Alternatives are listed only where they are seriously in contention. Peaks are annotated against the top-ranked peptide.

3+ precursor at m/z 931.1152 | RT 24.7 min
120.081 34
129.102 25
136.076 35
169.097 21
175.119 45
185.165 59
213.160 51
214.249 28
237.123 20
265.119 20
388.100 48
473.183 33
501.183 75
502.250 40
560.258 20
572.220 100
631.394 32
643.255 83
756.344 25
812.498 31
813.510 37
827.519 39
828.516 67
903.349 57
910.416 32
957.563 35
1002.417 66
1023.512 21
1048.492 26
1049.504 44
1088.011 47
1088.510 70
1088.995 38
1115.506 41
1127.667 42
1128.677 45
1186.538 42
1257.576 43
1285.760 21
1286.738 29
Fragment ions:
y4: 502.25
y19 2+: 1088.01
b2 +VL: 213.16
y1-H2O: 129.10
a2: 185.17
immonium F: 120.08
y19 2+ M+1: 1088.51
Best hit: VLADAFPDLNEASAFDQIDK(+58.01)APEEK, probability 30%; alternatively another sequence or form, probability 70%
Neutral mass: 2790.324 Da

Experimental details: Proteins were subjected to digestion with trypsin. Instrument: Q Exactive HF (fragmentation by HCD).